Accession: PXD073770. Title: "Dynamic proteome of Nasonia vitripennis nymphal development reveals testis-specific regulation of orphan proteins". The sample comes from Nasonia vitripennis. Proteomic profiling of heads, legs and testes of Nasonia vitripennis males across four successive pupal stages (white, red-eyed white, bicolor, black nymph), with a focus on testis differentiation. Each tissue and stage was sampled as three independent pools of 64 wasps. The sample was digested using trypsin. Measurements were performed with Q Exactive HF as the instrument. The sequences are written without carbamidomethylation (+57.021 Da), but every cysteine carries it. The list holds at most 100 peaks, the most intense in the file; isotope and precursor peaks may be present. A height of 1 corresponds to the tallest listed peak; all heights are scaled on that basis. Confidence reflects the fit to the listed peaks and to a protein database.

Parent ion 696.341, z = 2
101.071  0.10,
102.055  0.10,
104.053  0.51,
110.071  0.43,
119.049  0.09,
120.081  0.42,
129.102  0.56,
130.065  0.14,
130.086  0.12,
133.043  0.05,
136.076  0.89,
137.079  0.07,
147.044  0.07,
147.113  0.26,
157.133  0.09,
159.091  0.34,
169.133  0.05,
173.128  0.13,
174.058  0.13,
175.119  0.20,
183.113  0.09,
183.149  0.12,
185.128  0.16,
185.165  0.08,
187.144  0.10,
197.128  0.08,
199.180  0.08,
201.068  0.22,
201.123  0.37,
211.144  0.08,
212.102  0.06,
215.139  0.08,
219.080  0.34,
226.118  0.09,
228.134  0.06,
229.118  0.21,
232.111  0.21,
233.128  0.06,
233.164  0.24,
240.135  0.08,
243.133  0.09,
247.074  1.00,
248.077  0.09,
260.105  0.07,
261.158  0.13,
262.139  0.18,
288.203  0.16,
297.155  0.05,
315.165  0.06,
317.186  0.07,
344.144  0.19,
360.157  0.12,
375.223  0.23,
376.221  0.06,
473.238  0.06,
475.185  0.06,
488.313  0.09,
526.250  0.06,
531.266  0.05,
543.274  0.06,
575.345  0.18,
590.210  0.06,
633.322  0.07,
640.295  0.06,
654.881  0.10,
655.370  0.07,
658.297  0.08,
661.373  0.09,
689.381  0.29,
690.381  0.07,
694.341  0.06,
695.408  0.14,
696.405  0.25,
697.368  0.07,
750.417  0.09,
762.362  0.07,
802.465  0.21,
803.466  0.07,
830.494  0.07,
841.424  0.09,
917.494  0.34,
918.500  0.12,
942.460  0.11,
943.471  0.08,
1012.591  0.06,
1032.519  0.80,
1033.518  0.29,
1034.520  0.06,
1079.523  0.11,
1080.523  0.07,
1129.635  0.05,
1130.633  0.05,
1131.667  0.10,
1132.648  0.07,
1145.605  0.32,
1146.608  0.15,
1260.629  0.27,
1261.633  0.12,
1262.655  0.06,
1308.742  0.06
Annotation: 247.07 (b2+); 1032.52 (y9+); 129.10 (y1-H2O+); 104.05 (imm M); 917.49 (y8+); 219.08 (a2+); 1145.61 (y10+); 689.38 (y6+); 1033.52 (y9+ isotope); 1260.63 (y11+); 147.11 (y1+); 375.22 (y3+); 802.47 (y7+); 344.14 (internal-DID); 262.14 (y2+); 575.35 (y5+); 1146.61 (y10+ isotope); 130.09 (y1-NH3+); 918.50 (y8+ isotope); 1261.63 (y11+ isotope); 360.16 (b3+); 248.08 (b2+ isotope); 690.38 (y6+ isotope); 803.47 (y7+ isotope); 475.19 (b4+); 315.17 (internal-LNS); 1034.52 (y9+ 2nd isotope); 590.21 (b5+); 297.16 (internal-LNS-H2O)
Best match: MDIDDLNSLLDK (confidence 0.99)
Mods: none; From protein: Calcyclin-binding protein (103317197, A0A7M7HEU3); Species: Nasonia vitripennis; Observed mass: 1390.667 Da; Order taken from the database: S8-L9